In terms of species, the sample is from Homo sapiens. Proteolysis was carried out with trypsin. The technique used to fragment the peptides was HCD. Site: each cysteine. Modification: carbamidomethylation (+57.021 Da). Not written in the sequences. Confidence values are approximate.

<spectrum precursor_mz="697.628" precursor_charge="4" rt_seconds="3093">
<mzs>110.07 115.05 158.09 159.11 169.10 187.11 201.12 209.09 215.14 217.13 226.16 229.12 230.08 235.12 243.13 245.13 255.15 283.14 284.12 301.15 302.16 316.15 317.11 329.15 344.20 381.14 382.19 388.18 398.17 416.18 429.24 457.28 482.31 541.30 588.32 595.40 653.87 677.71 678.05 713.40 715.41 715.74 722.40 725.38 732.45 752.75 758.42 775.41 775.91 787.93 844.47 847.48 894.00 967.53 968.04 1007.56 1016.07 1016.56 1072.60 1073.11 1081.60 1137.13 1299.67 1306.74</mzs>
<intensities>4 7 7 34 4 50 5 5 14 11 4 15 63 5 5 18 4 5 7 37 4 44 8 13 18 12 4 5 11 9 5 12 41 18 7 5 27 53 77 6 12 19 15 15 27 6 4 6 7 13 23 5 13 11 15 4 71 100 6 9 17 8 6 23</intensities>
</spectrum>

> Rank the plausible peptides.
GGDVSVELPFVLMHPKPHDHIPLPR
Certainty: confident

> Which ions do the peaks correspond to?
1016.56 y17²⁺+i | 678.05 y17³⁺+i | 1016.07 y17²⁺ | 230.08 b3 | 677.71 y17³⁺ | 187.11 VS internal | 316.15 SVE internal | 482.31 y4 | 301.15 a4 | 159.11 VS-CO internal | 653.87 y11²⁺ | 732.45 y6 | 1306.74 y11 | 844.47 y14²⁺ | 715.74 y18³⁺+i | 541.30 y9²⁺ | 245.13 PF internal | 344.20 PFV internal | 1081.60 y9 | 229.12 VE internal | 725.38 PFVLMH internal | 722.40 y12²⁺ | 968.04 y16²⁺+i | 215.14 EL-CO internal | 787.93 y13²⁺ | 329.15 b4 | 894.00 y15²⁺ | 715.41 y18³⁺ | 457.28 LPFV internal | 217.13 PF-CO internal | 967.53 y16²⁺ | 398.17 b5-H2O | 1073.11 y18²⁺+i | 416.18 b5 | 1137.13 y19²⁺ | 115.05 b2 | 588.32 PFVLM internal | 158.09 y1-NH3 | 713.40 y12-H2O²⁺ | 1072.60 y18²⁺ | 235.12 HP internal | 429.24 SVEL internal | 595.40 y5 | 201.12 VE-CO internal | 847.48 y7 | 388.18 a5 | 243.13 EL internal | 382.19 LMH internal | 226.16 PK internal | 1007.56 y17-NH3²⁺ | 110.07 imm(H) | 758.42 y19³⁺ | 255.15 y2-NH3 | 169.10 VS-H2O internal

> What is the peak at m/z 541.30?
Peak m/z 541.30 -> y9²⁺: the last 9 residues (PHDHIPLPR), charge 2+.

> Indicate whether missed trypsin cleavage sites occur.
No missed sites.

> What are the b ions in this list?
b2, b3, b4 and b5.